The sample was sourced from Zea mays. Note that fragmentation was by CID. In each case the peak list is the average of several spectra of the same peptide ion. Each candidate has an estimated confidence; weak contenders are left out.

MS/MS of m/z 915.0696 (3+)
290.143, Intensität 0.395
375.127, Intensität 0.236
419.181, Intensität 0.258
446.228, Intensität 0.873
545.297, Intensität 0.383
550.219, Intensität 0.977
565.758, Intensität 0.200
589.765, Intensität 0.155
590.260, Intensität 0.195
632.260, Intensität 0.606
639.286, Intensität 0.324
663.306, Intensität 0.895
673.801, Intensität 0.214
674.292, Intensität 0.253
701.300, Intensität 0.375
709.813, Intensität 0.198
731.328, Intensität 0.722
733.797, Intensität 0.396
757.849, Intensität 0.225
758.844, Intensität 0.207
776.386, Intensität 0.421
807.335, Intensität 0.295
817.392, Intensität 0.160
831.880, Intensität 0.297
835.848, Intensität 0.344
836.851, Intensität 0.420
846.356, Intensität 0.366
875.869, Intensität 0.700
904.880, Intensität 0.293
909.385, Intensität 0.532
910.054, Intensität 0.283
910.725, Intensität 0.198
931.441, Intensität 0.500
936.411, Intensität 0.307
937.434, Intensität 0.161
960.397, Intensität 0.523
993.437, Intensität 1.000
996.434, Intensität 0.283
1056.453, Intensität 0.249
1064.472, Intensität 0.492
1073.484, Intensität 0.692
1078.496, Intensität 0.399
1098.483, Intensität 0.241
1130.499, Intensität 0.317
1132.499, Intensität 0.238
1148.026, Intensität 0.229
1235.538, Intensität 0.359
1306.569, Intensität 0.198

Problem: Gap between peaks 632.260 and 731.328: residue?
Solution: A residue mass of 99.068, that of valine (V), matches the observed gap of 99.068.

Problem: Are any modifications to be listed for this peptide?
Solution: Modified: yes (carbamidomethylation on C1, carbamidomethylation on C13 and carbamidomethylation on C19).

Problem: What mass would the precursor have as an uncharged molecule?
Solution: Mass (neutral) 2742.187 Da, computed as (m/z − 1.00728) × 3.

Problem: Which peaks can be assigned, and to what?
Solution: y2 290.143 | b3 375.127 | y3 419.181 | y4 550.219 | y10++ 589.765 | y10++ 13C 590.260 | b6 632.260 | y5 663.306 | b7 731.328 | y13++ 733.797 | y6 776.386 | y14++ 807.335 | y15++ 835.848 | b8 846.356 | precursor-NH3+++ 909.385 | y7 936.411 | b9 960.397 | y8 993.437 | y19++ 1056.453 | y9 1064.472 | b10 1073.484 | b11 1130.499 | y21-H2O++ 1132.499 | y11 1235.538 | y12 1306.569

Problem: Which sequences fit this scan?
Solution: C(cam)VDSGLVDNIGFC(cam)AGNAGC(cam)IIMEDR
P(correct): 99%
Other candidates: none